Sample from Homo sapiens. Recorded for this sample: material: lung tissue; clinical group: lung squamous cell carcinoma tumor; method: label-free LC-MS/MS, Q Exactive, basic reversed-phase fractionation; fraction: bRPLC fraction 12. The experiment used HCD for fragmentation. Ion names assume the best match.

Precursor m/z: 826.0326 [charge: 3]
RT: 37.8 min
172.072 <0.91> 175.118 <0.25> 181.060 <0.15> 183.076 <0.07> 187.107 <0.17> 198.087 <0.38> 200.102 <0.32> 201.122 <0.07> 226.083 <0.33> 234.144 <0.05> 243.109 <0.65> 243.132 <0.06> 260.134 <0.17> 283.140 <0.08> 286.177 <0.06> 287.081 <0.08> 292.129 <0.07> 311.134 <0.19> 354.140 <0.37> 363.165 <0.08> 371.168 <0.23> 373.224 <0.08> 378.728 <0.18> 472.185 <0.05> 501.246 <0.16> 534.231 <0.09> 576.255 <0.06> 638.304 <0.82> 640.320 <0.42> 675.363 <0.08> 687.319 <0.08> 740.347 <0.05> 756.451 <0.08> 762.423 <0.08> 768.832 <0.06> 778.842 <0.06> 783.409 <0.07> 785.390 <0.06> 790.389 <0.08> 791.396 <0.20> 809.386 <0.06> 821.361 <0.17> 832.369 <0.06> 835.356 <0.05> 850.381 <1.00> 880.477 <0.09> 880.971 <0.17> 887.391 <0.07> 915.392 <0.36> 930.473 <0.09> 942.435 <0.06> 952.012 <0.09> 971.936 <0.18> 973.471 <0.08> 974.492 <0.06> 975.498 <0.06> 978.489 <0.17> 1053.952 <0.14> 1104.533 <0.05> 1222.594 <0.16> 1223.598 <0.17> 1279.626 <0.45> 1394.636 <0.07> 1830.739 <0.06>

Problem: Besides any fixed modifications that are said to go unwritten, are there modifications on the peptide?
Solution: Yes. Modification entry: carbamylation on the N-terminus and carbamidomethylation on C9.

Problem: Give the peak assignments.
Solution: 501.246 y3 +YRY, 638.304 y4 +H, 850.381 y6 +PD, 978.489 y7 +K, 1222.594 y9 +PF, 1279.626 y10 +G, 640.320 y10(2+), 1394.636 y11 +D, 821.361 y13(2+) +SC[Carbamidomethyl], 915.392 y15(2+) +GM, 971.936 y16(2+) +L, 172.072 b1 +[Carbamyl]-Q, 243.109 b2 +A, 371.168 b3 +Q, 534.231 b4 +Y, 832.369 y6-H2O, 768.832 y12-H2O(2+), 226.083 b2-NH3, 354.140 b3-NH3, 687.319 b6-NH3, 200.102 AQ internal, 292.129 QY internal, 363.165 AQY internal, 373.224 PFK internal, 1223.598 y9 M+1

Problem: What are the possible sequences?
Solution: [Carbamyl]-QAQYLGMSC[Carbamidomethyl]DGPFKPDHYRY
Chance of being right: 99%
Runners-up: none in contention

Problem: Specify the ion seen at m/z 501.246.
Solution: m/z: 501.246 | Ion: y3 | Description: the last 3 residues (YRY), charge 1+